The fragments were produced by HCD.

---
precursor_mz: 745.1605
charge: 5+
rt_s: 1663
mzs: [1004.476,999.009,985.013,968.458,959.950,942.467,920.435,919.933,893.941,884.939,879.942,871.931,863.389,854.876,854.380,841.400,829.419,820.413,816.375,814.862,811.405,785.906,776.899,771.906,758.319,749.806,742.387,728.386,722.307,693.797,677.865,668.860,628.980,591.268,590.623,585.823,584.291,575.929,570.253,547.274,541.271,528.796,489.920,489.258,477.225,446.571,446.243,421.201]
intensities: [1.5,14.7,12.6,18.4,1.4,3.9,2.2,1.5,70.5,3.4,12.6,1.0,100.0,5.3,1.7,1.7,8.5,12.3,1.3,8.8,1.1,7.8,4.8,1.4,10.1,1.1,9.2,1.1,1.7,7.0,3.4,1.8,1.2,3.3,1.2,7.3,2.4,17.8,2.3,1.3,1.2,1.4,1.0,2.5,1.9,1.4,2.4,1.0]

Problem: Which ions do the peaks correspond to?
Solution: y4 at 477.225 | b8^2+ at 528.796 | y14^3+ at 575.929 | b9^2+ at 585.823 | y5 at 591.268 | b11-H2O^2+ at 668.860 | b11^2+ at 677.865 | y11^2+ at 693.797 | y6 at 722.307 | b12^2+ at 742.387 | y12-NH3^2+ at 749.806 | y12^2+ at 758.319 | b13-H2O^2+ at 776.899 | b13^2+ at 785.906 | y13^2+ at 814.862 | b14-H2O^2+ at 820.413 | b14^2+ at 829.419 | y14-H2O^2+ at 854.380 | y14-NH3^2+ at 854.876 | y14^2+ at 863.389 | b15-H2O^2+ at 884.939 | b15^2+ at 893.941 | y15^2+ at 919.933 | y15^2+ isotope at 920.435 | b16^2+ at 942.467 | y16-NH3^2+ at 959.950 | y16^2+ at 968.458 | b17^2+ at 999.009

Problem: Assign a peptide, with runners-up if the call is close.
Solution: LRYPERLQNPSESSEPIPLESREEYMNGMNR (99%)

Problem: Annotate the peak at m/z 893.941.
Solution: The identity of the m/z 893.941 peak is b15^2+: the first 15 residues (LRYPERLQNPSESSE), charge 2+.

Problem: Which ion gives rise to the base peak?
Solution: You are looking at y14^2+ at m/z 863.389, which corresponds to the last 14 residues (PLESREEYMNGMNR), charge 2+.

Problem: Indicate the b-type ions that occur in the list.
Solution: b8, b9, b11, b12, b13, b14, b15, b16 and b17.